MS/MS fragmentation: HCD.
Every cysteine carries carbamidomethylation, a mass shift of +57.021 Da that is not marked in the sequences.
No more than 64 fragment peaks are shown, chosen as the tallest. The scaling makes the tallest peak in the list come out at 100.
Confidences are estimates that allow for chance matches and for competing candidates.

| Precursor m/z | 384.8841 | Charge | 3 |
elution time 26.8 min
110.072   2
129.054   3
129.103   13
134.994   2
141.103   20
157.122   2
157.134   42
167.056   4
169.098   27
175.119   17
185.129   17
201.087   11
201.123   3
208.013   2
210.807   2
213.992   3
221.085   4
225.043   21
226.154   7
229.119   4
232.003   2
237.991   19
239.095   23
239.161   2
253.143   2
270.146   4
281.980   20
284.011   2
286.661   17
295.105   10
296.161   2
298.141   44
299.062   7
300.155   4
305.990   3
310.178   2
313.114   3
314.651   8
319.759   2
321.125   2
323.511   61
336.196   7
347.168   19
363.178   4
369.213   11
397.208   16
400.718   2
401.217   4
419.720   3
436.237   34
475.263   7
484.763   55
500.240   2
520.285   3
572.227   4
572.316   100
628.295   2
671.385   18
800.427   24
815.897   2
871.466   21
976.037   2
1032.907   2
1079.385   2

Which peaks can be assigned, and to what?
141.103 = internal-AP-CO | 157.134 = a2 | 169.098 = internal-AP | 175.119 = y1 | 185.129 = b2 | 201.087 = internal-AE | 201.123 = internal-EV-CO | 226.154 = internal-PK | 229.119 = internal-EV | 286.661 = y5^2 | 298.141 = internal-PAE | 300.155 = internal-AEV | 323.511 = y9^3 | 336.196 = y6^2 | 347.168 = y3 | 397.208 = internal-PAEV | 400.718 = y7^2 | 436.237 = y8^2 | 475.263 = y4 | 484.763 = y9^2 | 520.285 = y10^2 | 572.316 = y5 | 671.385 = y6 | 800.427 = y7 | 871.466 = y8

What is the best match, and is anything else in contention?
LAPAEVPKGDR
Confidence: 0.99